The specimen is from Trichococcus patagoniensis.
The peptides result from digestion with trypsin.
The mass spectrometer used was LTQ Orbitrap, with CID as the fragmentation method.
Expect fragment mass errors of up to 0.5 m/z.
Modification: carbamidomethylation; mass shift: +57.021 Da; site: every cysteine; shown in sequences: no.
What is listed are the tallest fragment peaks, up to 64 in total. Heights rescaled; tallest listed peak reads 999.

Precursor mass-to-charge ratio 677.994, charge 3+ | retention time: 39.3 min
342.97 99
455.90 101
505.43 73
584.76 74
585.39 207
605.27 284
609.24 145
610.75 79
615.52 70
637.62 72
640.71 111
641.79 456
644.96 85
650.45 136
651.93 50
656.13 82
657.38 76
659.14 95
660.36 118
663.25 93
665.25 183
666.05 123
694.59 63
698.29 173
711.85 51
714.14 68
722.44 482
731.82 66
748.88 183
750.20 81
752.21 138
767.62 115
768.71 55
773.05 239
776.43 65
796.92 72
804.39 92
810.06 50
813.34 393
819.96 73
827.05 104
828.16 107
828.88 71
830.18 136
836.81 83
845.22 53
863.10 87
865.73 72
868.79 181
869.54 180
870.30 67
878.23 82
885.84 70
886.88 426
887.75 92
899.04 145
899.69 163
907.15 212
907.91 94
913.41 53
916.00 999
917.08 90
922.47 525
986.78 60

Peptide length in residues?
Length: 17 residues.

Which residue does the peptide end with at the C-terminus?
R = arginine.

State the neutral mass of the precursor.
M = (m/z − 1.00728) × 3 = 2030.960 Da.

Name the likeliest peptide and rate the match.
STAFETLICKEM[Oxidation]ETVTR
How sure: 99%

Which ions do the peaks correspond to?
505.43,y8^2
585.39,y9^2
605.27,y5
640.71,b11^2
641.79,y10^2
698.29,y11^2
748.88,y12^2
750.20,b7
752.21,y6
813.34,y13^2
886.88,y14^2
922.47,y15^2

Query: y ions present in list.
y5, y6, y8, y9, y10, y11, y12, y13, y14 and y15.